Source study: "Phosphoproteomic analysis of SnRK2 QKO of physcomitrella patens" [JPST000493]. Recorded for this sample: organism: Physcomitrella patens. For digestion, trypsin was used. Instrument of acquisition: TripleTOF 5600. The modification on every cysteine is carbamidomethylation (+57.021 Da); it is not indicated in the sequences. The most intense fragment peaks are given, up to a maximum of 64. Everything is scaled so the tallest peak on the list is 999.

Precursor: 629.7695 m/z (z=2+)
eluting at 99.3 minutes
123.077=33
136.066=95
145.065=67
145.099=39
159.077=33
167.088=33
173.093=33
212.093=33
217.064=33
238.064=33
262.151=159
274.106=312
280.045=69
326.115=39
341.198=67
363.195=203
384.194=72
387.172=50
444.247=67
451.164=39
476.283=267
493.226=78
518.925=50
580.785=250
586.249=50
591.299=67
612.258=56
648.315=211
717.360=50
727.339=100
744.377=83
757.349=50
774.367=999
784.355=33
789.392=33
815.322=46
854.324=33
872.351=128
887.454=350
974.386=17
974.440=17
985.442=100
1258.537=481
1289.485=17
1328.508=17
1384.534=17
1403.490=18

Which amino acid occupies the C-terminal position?
Arginine (R).

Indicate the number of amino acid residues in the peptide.
The peptide has 12 residues.

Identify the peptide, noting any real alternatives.
SGELGS[Phospho]GDLTSR
Confidence in the match: 99%

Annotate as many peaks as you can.
262.15 (y2) | 274.11 (b3) | 363.20 (y3) | 476.28 (y4) | 493.23 (y9++) | 580.79 (precursor-H3PO4++) | 586.25 (y11++) | 591.30 (y5) | 717.36 (y7-H3PO4) | 774.37 (y8-H3PO4) | 815.32 (y7) | 854.32 (y8-H2O) | 872.35 (y8) | 887.45 (y9-H3PO4) | 985.44 (y9) | 1258.54 (precursor)

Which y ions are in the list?
y2, y3, y4, y5, y7, y8, y9 and y11.

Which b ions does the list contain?
b3.